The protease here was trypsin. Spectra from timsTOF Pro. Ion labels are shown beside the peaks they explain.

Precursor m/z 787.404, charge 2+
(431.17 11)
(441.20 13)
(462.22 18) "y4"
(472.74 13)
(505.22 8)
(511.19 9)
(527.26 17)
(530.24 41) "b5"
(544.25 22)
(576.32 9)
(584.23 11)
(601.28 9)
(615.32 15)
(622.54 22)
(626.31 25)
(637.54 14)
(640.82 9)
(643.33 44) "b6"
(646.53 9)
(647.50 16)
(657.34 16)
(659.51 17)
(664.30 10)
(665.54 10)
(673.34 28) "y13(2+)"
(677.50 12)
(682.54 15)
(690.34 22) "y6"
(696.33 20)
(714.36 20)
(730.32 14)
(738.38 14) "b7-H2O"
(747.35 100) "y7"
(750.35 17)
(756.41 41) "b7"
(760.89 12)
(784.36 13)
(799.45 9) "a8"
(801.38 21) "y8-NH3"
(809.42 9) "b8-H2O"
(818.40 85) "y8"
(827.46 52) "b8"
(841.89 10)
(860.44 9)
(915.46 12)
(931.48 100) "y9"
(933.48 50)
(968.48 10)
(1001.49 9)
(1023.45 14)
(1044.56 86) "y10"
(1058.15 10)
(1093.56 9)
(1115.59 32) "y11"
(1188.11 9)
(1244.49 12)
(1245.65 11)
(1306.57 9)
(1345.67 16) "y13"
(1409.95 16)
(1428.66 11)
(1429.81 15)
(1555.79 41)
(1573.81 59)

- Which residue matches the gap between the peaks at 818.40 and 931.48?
  They sit 113.08 apart, and that matches leucine or isoleucine (L/I) (residue mass 113.08).

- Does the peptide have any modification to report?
  No, none.

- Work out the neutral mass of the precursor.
  Mass (neutral) 1572.793 Da, computed as (m/z − 1.00728) × 2.

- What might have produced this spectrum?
  VETEAILAGDLSNNK
How sure: confident

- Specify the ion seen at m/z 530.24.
  m/z 530.24: b5, the first 5 residues (VETEA), charge 1+.

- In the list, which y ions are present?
  y4, y6, y7, y8, y9, y10, y11 and y13.

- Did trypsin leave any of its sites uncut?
  No missed sites.